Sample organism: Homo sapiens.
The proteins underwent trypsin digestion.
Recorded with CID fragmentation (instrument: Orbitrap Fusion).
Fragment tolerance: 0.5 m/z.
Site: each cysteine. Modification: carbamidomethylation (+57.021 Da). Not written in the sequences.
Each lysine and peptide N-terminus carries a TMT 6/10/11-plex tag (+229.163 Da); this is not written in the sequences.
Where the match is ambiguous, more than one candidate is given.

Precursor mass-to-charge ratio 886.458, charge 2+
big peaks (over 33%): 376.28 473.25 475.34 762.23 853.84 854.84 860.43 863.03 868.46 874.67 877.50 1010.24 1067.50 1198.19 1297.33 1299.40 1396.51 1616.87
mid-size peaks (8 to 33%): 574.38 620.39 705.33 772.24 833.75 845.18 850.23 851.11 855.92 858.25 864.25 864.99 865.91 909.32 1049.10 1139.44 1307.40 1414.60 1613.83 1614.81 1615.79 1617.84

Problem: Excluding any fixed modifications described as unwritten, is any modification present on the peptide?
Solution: Modifications to report: none.

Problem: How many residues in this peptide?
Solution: The peptide has 11 residues.

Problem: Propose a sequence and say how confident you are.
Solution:
#1 QDCETFGMVVK: very high

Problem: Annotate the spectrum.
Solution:
- y1, 376.28
- y2, 475.34
- y3, 574.38
- y4, 705.33
- y6, 909.32
- y8, 1139.44
- y9, 1299.40
- y10, 1414.60
- b2, 473.25
- b5, 863.03
- b7, 1067.50
- b8, 1198.19
- b9, 1297.33
- b10, 1396.51
- b5-H2O, 845.18
- b7-H2O, 1049.10
- y5 or b4, 762.23
- b6 or y7, 1010.24
- p-H2O++, 877.50

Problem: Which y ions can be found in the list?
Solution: y1, y2, y3, y4, y6, y8, y9 and y10.

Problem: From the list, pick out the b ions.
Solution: b2, b5, b7, b8, b9 and b10.

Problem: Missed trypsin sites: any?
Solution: No missed sites.

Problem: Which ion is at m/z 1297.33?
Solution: Peak at m/z 1297.33, assigned b9: the first 9 residues (QDCETFGMV), charge 1+.